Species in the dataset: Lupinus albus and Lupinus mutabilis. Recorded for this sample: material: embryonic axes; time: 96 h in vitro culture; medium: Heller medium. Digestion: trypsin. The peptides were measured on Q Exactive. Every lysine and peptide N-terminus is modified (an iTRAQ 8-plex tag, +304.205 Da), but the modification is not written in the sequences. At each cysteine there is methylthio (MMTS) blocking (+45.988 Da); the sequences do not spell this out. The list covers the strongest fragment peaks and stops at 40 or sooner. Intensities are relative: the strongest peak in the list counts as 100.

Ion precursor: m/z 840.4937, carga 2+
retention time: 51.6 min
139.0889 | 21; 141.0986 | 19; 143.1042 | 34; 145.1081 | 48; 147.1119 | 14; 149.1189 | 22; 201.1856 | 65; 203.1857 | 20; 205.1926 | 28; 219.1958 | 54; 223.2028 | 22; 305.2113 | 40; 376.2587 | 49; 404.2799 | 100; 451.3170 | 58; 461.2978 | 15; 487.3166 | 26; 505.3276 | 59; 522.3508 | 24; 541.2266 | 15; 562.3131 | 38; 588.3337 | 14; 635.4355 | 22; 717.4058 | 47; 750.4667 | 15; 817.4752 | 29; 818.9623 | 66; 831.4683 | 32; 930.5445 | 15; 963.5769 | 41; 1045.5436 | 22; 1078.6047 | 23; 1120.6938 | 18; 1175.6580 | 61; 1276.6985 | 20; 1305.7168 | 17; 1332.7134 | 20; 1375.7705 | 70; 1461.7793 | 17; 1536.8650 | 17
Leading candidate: VTPN[Deamidated]NVDIAK, 99%
Mass error: +0.8 ppm
Matched intensity: 44%
Cleavages seen: 8 of 9
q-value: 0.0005
Labelled peaks:
139.0889 | 21 "unknown"; 141.0986 | 19 "unknown"; 143.1042 | 34 "unknown"; 145.1081 | 48 "unknown"; 147.1119 | 14 "unknown"; 149.1189 | 22 "unknown"; 201.1856 | 65 "unknown"; 203.1857 | 20 "unknown"; 205.1926 | 28 "unknown"; 219.1958 | 54 "unknown"; 223.2028 | 22 "unknown"; 305.2113 | 40 "whole tag"; 376.2587 | 49 "unknown"; 404.2799 | 100 "b1+"; 451.3170 | 58 "y1+"; 461.2978 | 15 "unknown"; 487.3166 | 26 "b2-H2O+"; 505.3276 | 59 "b2+"; 522.3508 | 24 "y2+"; 541.2266 | 15 "int PN[Deamidated]NVD"; 562.3131 | 38 "unknown"; 588.3337 | 14 "y8++"; 635.4355 | 22 "y3+"; 717.4058 | 47 "b4+"; 750.4667 | 15 "y4+"; 817.4752 | 29 "unknown"; 818.9623 | 66 "unknown"; 831.4683 | 32 "unknown"; 930.5445 | 15 "unknown"; 963.5769 | 41 "y6+"; 1045.5436 | 22 "b7+"; 1078.6047 | 23 "y7+"; 1120.6938 | 18 "unknown"; 1175.6580 | 61 "y8+"; 1276.6985 | 20 "y9+"; 1305.7168 | 17 "unknown"; 1332.7134 | 20 "unknown"; 1375.7705 | 70 "unknown"; 1461.7793 | 17 "unknown"; 1536.8650 | 17 "unknown"